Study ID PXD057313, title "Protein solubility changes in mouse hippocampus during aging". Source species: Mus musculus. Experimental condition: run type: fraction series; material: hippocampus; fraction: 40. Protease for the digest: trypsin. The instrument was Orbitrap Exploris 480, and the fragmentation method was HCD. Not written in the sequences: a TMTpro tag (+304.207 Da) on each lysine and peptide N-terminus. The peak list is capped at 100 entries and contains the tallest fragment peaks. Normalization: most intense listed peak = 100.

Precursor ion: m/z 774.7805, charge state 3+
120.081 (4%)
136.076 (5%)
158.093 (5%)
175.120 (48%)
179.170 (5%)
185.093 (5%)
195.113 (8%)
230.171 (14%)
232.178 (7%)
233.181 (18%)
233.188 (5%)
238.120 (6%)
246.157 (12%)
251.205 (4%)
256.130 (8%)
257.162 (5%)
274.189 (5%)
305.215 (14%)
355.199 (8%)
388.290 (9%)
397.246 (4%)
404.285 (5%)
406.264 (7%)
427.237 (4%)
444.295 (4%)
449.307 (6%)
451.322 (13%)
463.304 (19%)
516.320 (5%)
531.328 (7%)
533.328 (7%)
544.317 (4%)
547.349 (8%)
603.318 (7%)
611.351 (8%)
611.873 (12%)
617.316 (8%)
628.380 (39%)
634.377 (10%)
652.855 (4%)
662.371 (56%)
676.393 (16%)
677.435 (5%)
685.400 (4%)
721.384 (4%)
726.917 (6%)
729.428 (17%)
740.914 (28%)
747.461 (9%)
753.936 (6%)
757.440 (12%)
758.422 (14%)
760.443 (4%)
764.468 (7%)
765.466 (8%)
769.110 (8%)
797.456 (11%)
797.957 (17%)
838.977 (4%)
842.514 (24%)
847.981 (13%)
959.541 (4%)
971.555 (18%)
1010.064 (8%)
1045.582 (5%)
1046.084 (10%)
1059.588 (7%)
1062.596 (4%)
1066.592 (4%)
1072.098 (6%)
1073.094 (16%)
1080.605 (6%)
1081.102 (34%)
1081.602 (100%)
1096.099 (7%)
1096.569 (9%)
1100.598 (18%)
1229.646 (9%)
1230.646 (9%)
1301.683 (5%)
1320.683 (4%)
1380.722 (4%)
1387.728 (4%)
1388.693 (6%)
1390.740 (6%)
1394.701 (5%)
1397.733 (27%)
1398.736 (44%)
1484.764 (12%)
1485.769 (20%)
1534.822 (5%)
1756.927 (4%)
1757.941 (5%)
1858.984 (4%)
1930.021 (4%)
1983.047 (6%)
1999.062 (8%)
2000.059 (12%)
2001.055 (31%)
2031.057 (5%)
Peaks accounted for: 175.12 is y1; 274.19 is y2; 444.30 is y4; 531.33 is y5; 628.38 is y6; 729.43 is y7; 842.51 is y8; 971.56 is y9; 1100.60 is y10; 1229.65 is y11; 1397.73 is y13; 1484.76 is y14; 406.26 is b1; 463.30 is b3^2+; 547.35 is b5^2+; 611.87 is b6^2+; 676.39 is b7^2+; 740.91 is b8^2+; 797.46 is b9^2+; 847.98 is b10^2+; 158.09 is y1-NH3; 257.16 is y2-NH3; 611.35 is y6-NH3; 838.98 is b10-H2O^2+; 769.11 is precursor-NH3^3+; 238.12 is SPA-H2O internal; 256.13 is SPA internal; 355.20 is PSAV internal; 305.22 is tag ion; 797.96 is b9^2+ iso1; 1230.65 is y11 iso1; 1398.74 is y13 iso1; 1485.77 is y14 iso1
Suggested sequence: TKSPAEEELTPSAVVR 0.99
Modified residues: only the fixed ones
Molecular formula: C89[13C]14H174N22[15N]4O33
Calculated mass: 2321.3088 Da
Intensity explained: 44%
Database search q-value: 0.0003
Source protein: Pleckstrin homology domain-containing family A member 6 (Plekha6, Q7TQG1)
Location: 899-914
Measured neutral mass: 2321.320 Da